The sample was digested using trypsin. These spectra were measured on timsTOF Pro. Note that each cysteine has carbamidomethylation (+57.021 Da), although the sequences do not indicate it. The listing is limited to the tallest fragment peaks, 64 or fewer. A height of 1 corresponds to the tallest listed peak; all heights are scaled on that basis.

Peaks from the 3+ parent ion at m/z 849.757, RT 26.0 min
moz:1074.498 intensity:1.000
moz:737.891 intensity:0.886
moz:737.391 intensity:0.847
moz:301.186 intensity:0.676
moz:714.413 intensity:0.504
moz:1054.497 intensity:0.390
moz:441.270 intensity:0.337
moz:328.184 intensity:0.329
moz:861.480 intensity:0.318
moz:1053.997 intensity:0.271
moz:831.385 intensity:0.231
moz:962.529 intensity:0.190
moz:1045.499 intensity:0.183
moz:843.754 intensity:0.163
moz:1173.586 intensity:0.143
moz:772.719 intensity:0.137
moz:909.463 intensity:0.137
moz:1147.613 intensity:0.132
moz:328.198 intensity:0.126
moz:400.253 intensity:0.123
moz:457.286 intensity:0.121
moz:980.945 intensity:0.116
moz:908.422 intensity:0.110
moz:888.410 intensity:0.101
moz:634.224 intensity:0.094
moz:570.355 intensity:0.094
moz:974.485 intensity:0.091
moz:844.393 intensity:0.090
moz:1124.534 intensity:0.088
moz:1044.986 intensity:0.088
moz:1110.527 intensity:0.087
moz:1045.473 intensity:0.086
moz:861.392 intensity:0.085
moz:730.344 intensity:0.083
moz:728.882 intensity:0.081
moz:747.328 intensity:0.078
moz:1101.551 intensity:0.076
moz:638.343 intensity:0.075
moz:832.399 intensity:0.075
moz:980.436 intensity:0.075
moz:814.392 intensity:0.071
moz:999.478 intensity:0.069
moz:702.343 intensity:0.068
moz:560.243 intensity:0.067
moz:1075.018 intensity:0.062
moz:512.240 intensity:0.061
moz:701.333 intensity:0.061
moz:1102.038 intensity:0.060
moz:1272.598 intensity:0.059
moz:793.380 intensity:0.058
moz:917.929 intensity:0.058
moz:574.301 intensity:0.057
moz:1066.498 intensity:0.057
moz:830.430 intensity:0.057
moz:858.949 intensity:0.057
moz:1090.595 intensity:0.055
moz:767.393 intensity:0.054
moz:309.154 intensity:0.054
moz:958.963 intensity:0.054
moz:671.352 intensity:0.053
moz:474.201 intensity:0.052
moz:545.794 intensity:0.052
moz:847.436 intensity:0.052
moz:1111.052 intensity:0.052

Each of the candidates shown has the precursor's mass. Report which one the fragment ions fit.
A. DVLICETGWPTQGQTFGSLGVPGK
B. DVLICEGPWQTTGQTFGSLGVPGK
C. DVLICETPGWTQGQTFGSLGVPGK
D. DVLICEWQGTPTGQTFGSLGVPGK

(A)

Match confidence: 99%
Ions assigned: 301.186 [y(3)], 400.253 [y(4)], 570.355 [y(6)], 714.413 [y(8)], 861.480 [y(9)], 962.529 [y(10)], 1090.595 [y(11)], 545.794 [y(11)++], 1147.613 [y(12)], 574.301 [y(12)++], 638.343 [y(13)++], 737.391 [y(15)++], 830.430 [y(16)++], 858.949 [y(17)++], 909.463 [y(18)++], 1053.997 [y(20)++], 1110.527 [y(21)++], 328.184 [b(3)], 441.270 [b(4)], 730.344 [b(6)], 831.385 [b(7)], 888.410 [b(8)], 1074.498 [b(9)], 1272.598 [b(11)], 728.882 [y(15)-NH3++], 1044.986 [y(20)-H2O++], 1045.499 [y(20)-NH3++], 1101.551 [y(21)-H2O++], 1102.038 [y(21)-NH3++], 702.343 [a(6)], 843.754 [prec-H2O+++], 474.201 [int. ETGW], 737.891 [y(15)++ iso1], 1054.497 [y(20)++ iso1]